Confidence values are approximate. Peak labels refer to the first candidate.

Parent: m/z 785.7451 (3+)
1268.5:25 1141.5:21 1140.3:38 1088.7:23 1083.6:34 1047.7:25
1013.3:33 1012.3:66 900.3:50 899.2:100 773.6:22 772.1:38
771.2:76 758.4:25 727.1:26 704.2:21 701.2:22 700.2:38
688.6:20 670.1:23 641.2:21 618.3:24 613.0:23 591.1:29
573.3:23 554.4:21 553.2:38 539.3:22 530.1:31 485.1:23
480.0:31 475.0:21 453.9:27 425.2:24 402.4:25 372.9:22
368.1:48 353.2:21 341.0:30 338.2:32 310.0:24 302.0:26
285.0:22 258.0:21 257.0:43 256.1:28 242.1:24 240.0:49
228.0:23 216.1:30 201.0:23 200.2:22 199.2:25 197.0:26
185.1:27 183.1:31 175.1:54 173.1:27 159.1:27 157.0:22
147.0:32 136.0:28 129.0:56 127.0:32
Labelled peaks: y1+ +R (175.1), y2+ +Y (338.2), y4+ +NT (553.2), y5+ +F (700.2), y6+ +A (771.2), y7+ +Q (899.2), y8+ +L (1012.3), y9+ +Q (1140.3), y10+ +Q (1268.5), b5+ (591.1), b6+ +L (704.2), b7++ +V (402.4), b9++ +GV (480.0), y1-H2O+ (157.0), b2-NH3+ (302.0), immonium Y (136.0), y5+ iso1 (701.2), y6+ iso1 (772.1), y7+ iso1 (900.3), y8+ iso1 (1013.3), y9+ iso1 (1141.5)
Peptide call: K(+43.01)FANSLVGVQQQLQAFNTYR
Estimated confidence: 70%
Other contenders: something unlisted - 30%

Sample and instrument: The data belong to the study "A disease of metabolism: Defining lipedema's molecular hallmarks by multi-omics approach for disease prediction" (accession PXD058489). Sample origin: Homo sapiens. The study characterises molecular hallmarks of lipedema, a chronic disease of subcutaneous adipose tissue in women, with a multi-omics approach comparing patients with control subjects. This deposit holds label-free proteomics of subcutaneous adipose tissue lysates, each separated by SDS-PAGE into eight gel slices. Recorded for this sample: run type: fraction series; material: subcutaneous adipose tissue; fraction: gel slice 1. The peptides come from proteins digested with trypsin. The mass spectrometer used for acquisition was Orbitrap Fusion Lumos. Expect fragment mass errors of up to 0.5 m/z.